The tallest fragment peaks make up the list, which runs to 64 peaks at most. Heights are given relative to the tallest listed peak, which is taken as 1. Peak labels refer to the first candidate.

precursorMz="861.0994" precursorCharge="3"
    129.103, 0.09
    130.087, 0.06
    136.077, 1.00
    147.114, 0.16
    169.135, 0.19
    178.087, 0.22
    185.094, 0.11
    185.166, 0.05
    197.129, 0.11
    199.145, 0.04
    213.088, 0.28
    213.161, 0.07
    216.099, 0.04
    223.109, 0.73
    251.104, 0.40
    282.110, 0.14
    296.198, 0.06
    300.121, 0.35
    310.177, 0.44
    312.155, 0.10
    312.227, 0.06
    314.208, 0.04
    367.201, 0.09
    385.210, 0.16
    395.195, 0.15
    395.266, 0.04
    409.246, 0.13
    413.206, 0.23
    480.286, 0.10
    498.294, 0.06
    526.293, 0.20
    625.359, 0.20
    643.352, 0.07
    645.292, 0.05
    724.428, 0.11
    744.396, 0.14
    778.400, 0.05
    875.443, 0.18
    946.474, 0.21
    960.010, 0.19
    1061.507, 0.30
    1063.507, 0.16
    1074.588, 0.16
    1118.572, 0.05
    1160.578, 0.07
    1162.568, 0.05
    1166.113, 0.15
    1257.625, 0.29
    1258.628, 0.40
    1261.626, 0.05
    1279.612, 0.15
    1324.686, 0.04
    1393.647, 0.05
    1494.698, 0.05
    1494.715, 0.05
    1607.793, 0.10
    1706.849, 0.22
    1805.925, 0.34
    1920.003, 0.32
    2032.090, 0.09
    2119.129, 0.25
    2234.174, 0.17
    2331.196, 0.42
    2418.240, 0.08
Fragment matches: no ion series assigned
Best match: no peptide assigned

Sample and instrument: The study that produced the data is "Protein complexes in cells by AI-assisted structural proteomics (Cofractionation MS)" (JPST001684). The sample was obtained from Bacillus subtilis subsp. subtilis str. 168. Proteolysis: trypsin. Analysis was carried out on Q Exactive.